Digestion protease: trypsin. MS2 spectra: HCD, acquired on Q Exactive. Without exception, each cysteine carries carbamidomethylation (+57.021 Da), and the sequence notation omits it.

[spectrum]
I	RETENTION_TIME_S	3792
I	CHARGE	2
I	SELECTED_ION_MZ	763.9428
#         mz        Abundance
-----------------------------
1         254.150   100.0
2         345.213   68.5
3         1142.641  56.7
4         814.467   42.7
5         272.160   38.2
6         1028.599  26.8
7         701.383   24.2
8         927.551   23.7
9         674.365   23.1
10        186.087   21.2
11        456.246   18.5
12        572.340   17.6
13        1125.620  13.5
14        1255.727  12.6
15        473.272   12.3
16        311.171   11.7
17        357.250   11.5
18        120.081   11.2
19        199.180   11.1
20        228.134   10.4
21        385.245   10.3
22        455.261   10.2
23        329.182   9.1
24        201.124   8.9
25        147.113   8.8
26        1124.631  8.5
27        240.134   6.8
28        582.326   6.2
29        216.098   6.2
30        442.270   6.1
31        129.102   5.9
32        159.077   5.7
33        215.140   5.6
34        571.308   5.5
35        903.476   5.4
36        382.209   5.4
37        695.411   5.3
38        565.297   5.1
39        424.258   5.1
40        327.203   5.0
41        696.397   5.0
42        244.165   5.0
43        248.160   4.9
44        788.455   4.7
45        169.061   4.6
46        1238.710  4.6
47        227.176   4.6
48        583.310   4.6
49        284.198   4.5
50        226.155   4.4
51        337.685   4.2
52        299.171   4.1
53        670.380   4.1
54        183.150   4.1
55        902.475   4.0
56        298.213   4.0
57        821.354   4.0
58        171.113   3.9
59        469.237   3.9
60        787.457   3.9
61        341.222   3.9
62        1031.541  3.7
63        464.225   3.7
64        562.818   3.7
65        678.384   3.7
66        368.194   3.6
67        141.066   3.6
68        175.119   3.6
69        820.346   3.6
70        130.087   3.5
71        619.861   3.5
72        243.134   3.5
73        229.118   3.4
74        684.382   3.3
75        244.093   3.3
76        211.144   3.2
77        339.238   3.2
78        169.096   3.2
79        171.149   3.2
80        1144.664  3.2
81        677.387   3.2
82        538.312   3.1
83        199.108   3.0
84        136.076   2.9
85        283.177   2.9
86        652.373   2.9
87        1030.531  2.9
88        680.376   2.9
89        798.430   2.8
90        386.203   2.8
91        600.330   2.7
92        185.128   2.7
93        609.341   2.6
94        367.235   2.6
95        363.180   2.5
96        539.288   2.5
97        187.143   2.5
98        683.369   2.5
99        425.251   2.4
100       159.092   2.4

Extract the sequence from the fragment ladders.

For the precursor at m/z 763.9428 in charge state 2+, the neutral mass is 1525.871 Da.

From a start of water plus a proton (19.018), the y ions read from the C-terminal end:
y1 147.113: +128.095 = K
y2 248.160: +101.047 = T
y3 345.213: +97.053 = P
y4 473.272: +128.059 = Q
y5 572.340: +99.068 = V
y6 701.383: +129.043 = E
y7 814.467: +113.084 = L/I
y8 927.551: +113.084 = L/I
y9 1028.599: +101.048 = T
y10 1142.641: +114.042 = N
y11 1255.727: +113.086 = L/I
Last y -> MH+ (whole peptide): 271.15 = an unassigned stretch

b series, N-terminal residue first, counted from a proton (1.007):
b2 159.077: +158.070 = a gap, perhaps A + S, or G + T
b3 272.160: +113.083 = L/I
b4 385.245: +113.085 = L/I
b6 600.330: +215.085 = a gap, perhaps N + T, or Q + S

The steps fix <gap 158.070>LLNTLLEVQPTK, where a mass stands for residues that they leave open. Any L could be I.

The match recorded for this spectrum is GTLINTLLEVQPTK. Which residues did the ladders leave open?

158.070 Da is GT, whose residues add up to 158.069.
Total: 1525.872 Da calculated, 1525.871 Da from the precursor.

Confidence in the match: confident, 99%
Peak annotations:
129.102	y1-H2O+
130.087	y1-NH3+
141.066	b2-H2O+
147.113	y1+
159.077	b2+
171.113	int. PT-CO
187.143	int. TL-CO
199.108	int. PT
199.180	int. LI-CO
201.124	int. EV-CO
215.140	int. TL
216.098	int. NT
227.176	int. LI
228.134	int. IN
229.118	int. EV
243.134	int. LE
244.165	a3+
248.160	y2+
254.150	b3-H2O+
272.160	b3+
311.171	int. INT-H2O
327.203	y3-H2O+
329.182	int. INT
345.213	y3+
357.250	a4+
367.235	b4-H2O+
385.245	b4+
455.261	y4-H2O+
456.246	y4-NH3+
473.272	y4+
562.818	y10-H2O++
572.340	y5+
582.326	b6-H2O+
583.310	b6-NH3+
600.330	b6+
683.369	y6-H2O+
695.411	b7-H2O+
696.397	b7-NH3+
701.383	y6+
814.467	y7+
927.551	y8+
1028.599	y9+
1124.631	y10-H2O+
1125.620	y10-NH3+
1142.641	y10+
1238.710	y11-NH3+
1255.727	y11+
Likely co-fragmented peptide: GQLPAAAAPSTGSFQDIPLTGMR, 3+, precursor 762.72. Ions: y1+ 175.119, b2+ 186.087, b3+ 299.171, y3+ 363.180, y4+ 464.225, y6+ 674.365, b8+ 680.376, y8+ 902.475, y9+ 1030.531